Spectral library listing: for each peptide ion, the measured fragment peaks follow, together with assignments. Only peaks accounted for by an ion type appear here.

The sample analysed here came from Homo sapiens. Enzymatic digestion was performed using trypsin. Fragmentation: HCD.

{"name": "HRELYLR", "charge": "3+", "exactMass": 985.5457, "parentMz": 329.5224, "data": [[84.045, 2, "imm E-H2O"], [86.097, 100, "imm L/I"], [110.072, 4, "imm H"], [112.087, 2, "imm R-NH3"], [136.076, 3, "imm Y"], [147.588, 1, "b2(2+)"], [158.093, 2, "y1-NH3"], [175.119, 16, "y1"], [212.109, 2, "b3(2+)"], [286.151, 4, "internal RE"], [288.204, 2, "y2"], [381.225, 1, "internal REL-H2O"], [399.238, 2, "internal REL"], [425.251, 2, "y6(2+)"], [451.269, 2, "y3"]]}
How sure: 0.99

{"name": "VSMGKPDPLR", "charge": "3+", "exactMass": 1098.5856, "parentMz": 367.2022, "data": [[84.082, 45, "imm K-NH3"], [86.097, 100, "imm L/I"], [88.040, 5, "imm D"], [104.053, 8, "imm M"], [159.113, 14, "a2"], [175.120, 26, "y1"], [187.108, 8, "b2"], [299.172, 6, "y5(2+)"], [385.257, 67, "y3"], [391.730, 5, "y7(2+)"], [500.765, 6, "y9(2+)"], [597.337, 48, "y5"], [782.456, 12, "y7"]]}
How sure: 0.99

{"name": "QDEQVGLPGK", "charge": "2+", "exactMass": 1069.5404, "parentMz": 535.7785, "data": [[84.045, 26, "imm E-H2O"], [84.082, 26, "imm K-NH3"], [86.097, 42, "imm L/I"], [88.040, 14, "imm D"], [101.072, 22, "a1"], [102.056, 26, "imm E"], [129.103, 28, "y1-H2O"], [130.087, 16, "y1-NH3"], [147.113, 30, "y1"], [204.134, 17, "y2"], [227.066, 10, "b2-NH3"], [244.093, 7, "b2"], [283.177, 8, "y3-H2O"], [301.188, 100, "y3"], [356.109, 9, "b3-NH3"], [373.133, 9, "b3"], [471.294, 19, "y5"], [484.169, 10, "b4-NH3"], [526.773, 15, "p-H2O(2+)"], [570.363, 9, "y6"], [639.274, 13, "b6-H2O"], [752.360, 9, "b7-H2O"]]}
How sure: 0.99

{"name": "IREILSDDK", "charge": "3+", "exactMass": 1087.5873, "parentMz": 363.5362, "data": [[84.045, 9, "imm E-H2O"], [84.082, 26, "imm K-NH3"], [86.097, 100, "imm L/I"], [102.056, 7, "imm E"], [127.087, 4, "b2-NH3(2+)"], [129.103, 24, "y1-H2O"], [130.087, 12, "y1-NH3"], [147.113, 22, "y1"], [253.167, 4, "b2-NH3"], [262.140, 20, "y2"], [270.194, 3, "b2"], [371.241, 10, "a3"], [377.166, 4, "y3"], [399.237, 15, "b3"], [464.200, 20, "y4"], [484.326, 12, "a4"], [512.320, 21, "b4"], [577.284, 3, "y5"]]}
How sure: 0.99